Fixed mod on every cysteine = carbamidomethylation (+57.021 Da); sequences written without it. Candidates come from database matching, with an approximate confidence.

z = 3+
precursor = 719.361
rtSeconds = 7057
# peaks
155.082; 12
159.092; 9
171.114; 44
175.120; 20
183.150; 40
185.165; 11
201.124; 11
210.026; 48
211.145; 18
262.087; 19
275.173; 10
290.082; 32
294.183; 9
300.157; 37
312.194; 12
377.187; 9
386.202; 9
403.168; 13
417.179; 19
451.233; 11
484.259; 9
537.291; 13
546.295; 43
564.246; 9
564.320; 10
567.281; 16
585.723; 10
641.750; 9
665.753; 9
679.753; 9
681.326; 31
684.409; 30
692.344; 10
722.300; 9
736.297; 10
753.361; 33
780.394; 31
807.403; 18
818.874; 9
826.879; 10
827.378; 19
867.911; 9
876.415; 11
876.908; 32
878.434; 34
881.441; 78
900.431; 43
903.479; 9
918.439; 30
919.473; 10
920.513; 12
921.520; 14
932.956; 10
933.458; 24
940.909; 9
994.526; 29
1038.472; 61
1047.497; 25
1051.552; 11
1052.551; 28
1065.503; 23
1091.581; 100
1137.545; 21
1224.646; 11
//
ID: EPKPGFDFFPLTVNYQEK (fairly high, 90%)
Mods: none
Calculated monoisotopic mass: 2155.0626 Da
Cleavages seen: 7 of 17
Peaks accounted for:
294.183 → int PLT-18
312.194 → int PLT
377.187 → b7-18^2
386.202 → y3-18
417.179 → int PGFD
537.291 → y9-18^2
546.295 → y9^2
564.246 → int PGFDF
567.281 → y4
681.326 → y5
753.361 → b7-18
780.394 → y6
881.441 → y7
900.431 → b8-18
918.439 → b8
994.526 → y8
1047.497 → b9-18
1065.503 → b9
1091.581 → y9

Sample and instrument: Protein cleavage by trypsin. The mass spectrometer used for acquisition was Q Exactive.